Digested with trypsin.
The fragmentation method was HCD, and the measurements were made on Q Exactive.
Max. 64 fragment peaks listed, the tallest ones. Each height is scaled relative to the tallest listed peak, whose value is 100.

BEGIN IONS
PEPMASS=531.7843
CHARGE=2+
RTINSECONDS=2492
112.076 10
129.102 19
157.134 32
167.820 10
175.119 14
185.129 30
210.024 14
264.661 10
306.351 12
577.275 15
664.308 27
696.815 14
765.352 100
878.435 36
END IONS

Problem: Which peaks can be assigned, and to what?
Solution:
m/z 175.119: y1
m/z 577.275: y4
m/z 664.308: y5
m/z 765.352: y6
m/z 878.435: y7
m/z 185.129: b2
m/z 157.134: a2

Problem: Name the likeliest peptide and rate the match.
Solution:
1. ALITSLC[+57.0215]ER: confident, 99%

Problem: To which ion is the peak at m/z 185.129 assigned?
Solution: It is b2 at m/z 185.129: the first 2 residues (AL), charge 1+.